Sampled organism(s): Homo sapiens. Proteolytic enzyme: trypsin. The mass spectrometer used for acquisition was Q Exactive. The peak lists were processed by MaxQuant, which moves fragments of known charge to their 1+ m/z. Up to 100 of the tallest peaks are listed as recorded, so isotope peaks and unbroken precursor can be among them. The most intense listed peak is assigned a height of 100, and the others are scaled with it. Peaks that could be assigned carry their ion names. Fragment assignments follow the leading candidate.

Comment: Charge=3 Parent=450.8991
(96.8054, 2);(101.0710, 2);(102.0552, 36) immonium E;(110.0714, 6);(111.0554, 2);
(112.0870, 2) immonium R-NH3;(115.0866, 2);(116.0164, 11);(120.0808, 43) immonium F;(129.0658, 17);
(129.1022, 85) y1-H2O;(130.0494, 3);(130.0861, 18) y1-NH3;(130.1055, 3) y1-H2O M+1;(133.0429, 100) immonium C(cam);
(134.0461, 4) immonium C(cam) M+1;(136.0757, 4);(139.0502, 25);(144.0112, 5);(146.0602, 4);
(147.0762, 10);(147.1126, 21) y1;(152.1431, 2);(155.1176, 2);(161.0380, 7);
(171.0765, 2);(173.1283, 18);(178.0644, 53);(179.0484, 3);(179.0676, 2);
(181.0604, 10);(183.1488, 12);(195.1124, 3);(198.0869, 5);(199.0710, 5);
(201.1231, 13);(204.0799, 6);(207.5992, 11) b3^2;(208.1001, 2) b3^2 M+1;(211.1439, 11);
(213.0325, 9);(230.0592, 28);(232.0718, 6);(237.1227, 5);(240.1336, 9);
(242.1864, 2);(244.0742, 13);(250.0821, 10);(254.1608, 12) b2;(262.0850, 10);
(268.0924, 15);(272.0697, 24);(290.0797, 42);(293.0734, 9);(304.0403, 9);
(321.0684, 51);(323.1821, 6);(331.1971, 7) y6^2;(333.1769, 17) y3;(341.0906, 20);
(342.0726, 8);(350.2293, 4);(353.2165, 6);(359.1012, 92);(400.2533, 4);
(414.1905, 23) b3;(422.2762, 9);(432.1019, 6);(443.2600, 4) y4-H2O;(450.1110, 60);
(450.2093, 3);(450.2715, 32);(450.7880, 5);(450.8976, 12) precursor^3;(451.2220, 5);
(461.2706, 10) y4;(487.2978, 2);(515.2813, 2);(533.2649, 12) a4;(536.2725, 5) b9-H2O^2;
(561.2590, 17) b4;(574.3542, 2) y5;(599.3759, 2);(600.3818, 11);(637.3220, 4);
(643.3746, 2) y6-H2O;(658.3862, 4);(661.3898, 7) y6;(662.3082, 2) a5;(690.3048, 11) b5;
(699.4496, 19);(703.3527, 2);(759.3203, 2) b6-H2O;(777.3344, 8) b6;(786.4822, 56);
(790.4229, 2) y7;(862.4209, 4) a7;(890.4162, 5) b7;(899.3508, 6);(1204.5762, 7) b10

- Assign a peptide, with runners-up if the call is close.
  RPC(+57.02)FESLKADK
Certainty: 99%
Other contenders: none found

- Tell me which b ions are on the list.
  b2, b3, b4, b5, b6, b7 and b10.

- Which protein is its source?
  Afamin (AFM, P43652), residues 507 to 517.